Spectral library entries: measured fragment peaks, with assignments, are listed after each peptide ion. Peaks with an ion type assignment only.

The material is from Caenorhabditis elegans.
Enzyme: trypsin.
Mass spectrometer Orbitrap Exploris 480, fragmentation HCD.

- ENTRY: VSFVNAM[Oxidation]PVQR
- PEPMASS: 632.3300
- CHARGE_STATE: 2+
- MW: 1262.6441
120.08 = 100 Imm-F
159.11 = 13 a(2)
169.10 = 8 b(2)-H2O
175.12 = 19 y(1)
187.11 = 16 b(2)
207.11 = 11 int(SF-CO)
219.15 = 23 int(FV-CO)
228.13 = 13 int(VQ)
235.11 = 10 int(SF)
247.14 = 7 int(FV)
303.18 = 8 y(2)
316.16 = 49 b(3)-H2O
334.17 = 20 b(3)
361.19 = 5 int(FVN)
416.21 = 6 y(7)^2
465.74 = 5 y(8)^2
499.30 = 60 y(4)
582.34 = 9 y(5)-CH4SO
646.33 = 26 y(5)
653.37 = 15 y(6)-CH4SO
717.37 = 33 y(6)
767.41 = 50 y(7)-CH4SO
831.41 = 92 y(7)
866.48 = 19 y(8)-CH4SO
930.48 = 32 y(8)
1013.55 = 9 y(9)-CH4SO
1077.55 = 11 y(9)
1164.58 = 7 y(10)
Probability correct: 99%